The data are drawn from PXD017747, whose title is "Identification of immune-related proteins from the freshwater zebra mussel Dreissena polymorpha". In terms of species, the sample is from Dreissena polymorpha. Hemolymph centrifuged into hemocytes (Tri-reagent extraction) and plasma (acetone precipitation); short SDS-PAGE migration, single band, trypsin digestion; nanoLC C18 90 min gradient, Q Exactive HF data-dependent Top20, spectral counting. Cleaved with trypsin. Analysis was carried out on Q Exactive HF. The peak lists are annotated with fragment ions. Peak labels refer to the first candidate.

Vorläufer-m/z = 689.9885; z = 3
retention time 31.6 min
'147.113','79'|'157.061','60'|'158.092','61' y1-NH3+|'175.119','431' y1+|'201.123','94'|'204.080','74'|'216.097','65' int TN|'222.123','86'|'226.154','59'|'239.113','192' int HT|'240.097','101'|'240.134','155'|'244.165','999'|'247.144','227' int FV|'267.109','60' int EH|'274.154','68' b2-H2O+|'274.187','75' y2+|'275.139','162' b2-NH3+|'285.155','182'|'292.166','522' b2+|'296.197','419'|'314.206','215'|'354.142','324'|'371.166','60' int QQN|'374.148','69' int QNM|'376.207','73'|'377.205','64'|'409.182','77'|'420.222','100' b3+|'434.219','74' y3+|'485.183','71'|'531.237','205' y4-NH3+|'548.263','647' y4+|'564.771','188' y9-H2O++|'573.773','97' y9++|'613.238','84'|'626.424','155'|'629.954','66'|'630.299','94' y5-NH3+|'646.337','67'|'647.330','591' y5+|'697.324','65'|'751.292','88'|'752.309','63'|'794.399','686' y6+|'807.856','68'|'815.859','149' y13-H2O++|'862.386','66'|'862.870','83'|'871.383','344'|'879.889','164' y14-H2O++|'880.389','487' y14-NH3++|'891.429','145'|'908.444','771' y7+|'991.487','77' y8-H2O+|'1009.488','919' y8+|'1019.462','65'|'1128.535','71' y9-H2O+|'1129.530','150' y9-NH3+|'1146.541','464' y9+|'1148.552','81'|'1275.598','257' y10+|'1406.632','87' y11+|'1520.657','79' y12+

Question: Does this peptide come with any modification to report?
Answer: Yes. The peptide carries the following: carbamidomethylation on C14.

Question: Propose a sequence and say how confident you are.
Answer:
1. YKQQNMEHTNFVNC[Carbamidomethyl]VR [high, 99%]

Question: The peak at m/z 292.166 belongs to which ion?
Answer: m/z 292.166 = b2+; the first 2 residues (YK), charge 1+.